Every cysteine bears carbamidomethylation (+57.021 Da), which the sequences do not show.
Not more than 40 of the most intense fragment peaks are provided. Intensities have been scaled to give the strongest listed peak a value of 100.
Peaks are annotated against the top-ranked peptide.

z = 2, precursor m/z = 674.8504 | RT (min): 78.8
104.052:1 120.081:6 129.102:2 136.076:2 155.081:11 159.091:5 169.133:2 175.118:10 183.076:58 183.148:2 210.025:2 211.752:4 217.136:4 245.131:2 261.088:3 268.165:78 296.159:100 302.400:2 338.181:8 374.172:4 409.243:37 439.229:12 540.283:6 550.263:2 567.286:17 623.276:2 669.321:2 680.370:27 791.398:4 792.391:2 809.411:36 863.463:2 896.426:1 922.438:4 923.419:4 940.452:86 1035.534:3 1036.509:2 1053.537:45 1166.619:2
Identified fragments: 175.118 is y1+ +R | 338.181 is y2+ +Y | 439.229 is y3+ +T | 567.286 is y4+ +Q | 680.370 is y5+ +L | 809.411 is y6+ +E | 940.452 is y7+ +M | 1053.537 is y8+ +L | 1166.619 is y9+ +I | 183.076 is b2+ +(+27.99)-GP | 296.159 is b3+ +I | 409.243 is b4+ +L | 540.283 is b5+ +M | 669.321 is b6+ +E | 550.263 is y4-NH3+ | 791.398 is y6-H2O+ | 792.391 is y6-NH3+ | 922.438 is y7-H2O+ | 923.419 is y7-NH3+ | 1035.534 is y8-H2O+ | 1036.509 is y8-NH3+ | 155.081 is a2+ | 268.165 is a3+ | 217.136 is int LM-CO | 245.131 is int LM | 261.088 is int ME | 374.172 is int LME | 104.052 is imm(M) | 136.076 is imm(Y)
Candidates, best first: {"(+27.99)-GPILMELQTYR": "fairly confident"}
Formula: C60H97N15O18S | Calculated monoisotopic mass: 1347.6857 Da | Matched intensity: 95% | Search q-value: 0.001 | Measured neutral mass: 1347.686 Da

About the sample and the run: Species listed for the study: Mus musculus and Rattus norvegicus. Sample details: material: brain plasma membrane-enriched fraction; genotype: TRPC1 knockout; treatment: affinity purification with anti-TRPC1 antibodies (1A+1B); extract: solubilised in ComplexioLyte CL-91. Protease: trypsin.